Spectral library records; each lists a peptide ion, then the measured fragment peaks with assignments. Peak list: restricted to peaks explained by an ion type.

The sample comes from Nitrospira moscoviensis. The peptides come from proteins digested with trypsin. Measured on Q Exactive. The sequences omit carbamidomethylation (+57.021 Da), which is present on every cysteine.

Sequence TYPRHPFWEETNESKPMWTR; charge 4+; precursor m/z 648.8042
690.335, int 100 y5
237.122, int 73 a2
235.118, int 22 HP internal
818.434, int 21 y6
655.329, int 21 b5
905.466, int 15 y7
217.132, int 14 PF-CO internal
216.133, int 14 SK internal
462.242, int 11 y3
254.159, int 11 PR internal
777.039, int 11 y18³⁺+i
518.270, int 11 b4
391.220, int 10 PRH internal
345.672, int 10 y5²⁺
635.336, int 10 PRHPF internal
593.286, int 8 y4
276.166, int 8 y2
627.333, int 8 a5
216.097, int 7 TN internal
259.139, int 7 y2-NH3
776.702, int 7 y18³⁺
229.099, int 7 PM internal
245.127, int 6 PF internal
1148.549, int 6 y9
1034.507, int 6 y8
219.112, int 6 b5³⁺
1249.600, int 6 y10
198.123, int 6 SK-H2O internal
672.308, int 5 b10²⁺
201.104, int 5 PM-CO internal
244.092, int 5 NE internal
265.117, int 4 b2
754.847, int 4 y12²⁺+i
316.128, int 4 WE internal
625.301, int 4 y10²⁺
754.346, int 4 y12²⁺
Match confidence: very strong

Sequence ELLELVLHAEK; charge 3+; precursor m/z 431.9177
215.138, int 100 a2
243.132, int 47 b2
484.249, int 39 y4
147.112, int 34 y1
597.330, int 32 y5
110.071, int 31 immonium H
129.102, int 26 y1-H2O
102.055, int 24 a1
460.760, int 23 y8-H2O²⁺
696.393, int 23 y6
130.086, int 20 y1-NH3
347.192, int 20 y3
225.122, int 19 b2-H2O
242.628, int 13 y4²⁺
Match confidence: very strong